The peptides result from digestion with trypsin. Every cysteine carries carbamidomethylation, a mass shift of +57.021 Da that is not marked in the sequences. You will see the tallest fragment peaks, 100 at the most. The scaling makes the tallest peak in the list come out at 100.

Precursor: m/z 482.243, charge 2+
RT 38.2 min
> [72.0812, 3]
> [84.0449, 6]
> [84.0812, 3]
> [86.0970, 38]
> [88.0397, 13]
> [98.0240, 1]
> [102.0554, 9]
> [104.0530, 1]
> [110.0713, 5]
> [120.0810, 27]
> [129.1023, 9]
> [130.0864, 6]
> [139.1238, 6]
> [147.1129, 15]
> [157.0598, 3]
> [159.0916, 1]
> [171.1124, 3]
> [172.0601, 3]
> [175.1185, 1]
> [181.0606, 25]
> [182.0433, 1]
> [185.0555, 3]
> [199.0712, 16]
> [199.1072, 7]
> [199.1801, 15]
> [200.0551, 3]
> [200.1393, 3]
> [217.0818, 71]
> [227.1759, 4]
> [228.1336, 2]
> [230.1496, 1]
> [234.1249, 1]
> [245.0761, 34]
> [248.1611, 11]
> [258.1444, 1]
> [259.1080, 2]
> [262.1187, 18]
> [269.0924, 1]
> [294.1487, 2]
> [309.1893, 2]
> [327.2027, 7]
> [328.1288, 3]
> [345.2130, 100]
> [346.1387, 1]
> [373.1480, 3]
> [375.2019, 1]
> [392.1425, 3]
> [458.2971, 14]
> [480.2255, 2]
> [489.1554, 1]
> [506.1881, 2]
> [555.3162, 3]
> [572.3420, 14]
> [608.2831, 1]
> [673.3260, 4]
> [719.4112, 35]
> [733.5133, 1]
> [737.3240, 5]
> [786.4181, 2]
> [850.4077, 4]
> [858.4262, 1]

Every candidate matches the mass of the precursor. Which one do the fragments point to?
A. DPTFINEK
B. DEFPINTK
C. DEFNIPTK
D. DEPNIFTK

It is C, DEFNIPTK. b and y ions matched: 1 for A, 6 for B, 9 for C and 4 for D.

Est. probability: 0.99
What each peak is: {"y_1": 147.1129, "y_2": 248.1611, "y_3": 345.2130, "y_4": 458.2971, "y_5": 572.3420, "y_6": 719.4112, "b_2": 245.0761, "b_3": 392.1425, "b_4": 506.1881, "y_1-H2O": 129.1023, "y_1-NH3": 130.0864, "y_2-H2O": 230.1496, "y_3-H2O": 327.2027, "y_5-NH3": 555.3162, "b_4-NH3": 489.1554, "a_1": 88.0397, "a_2": 217.0818, "internal PT-CO": 171.1124, "internal PT": 199.1072, "internal NI-CO": 200.1393, "internal NI": 228.1336, "internal FN-CO": 234.1249, "internal FN": 262.1187, "internal FNI": 375.2019, "immonium E-H2O": 84.0449, "immonium K-NH3": 84.0812, "immonium L/I": 86.0970, "immonium E": 102.0554, "immonium F": 120.0810}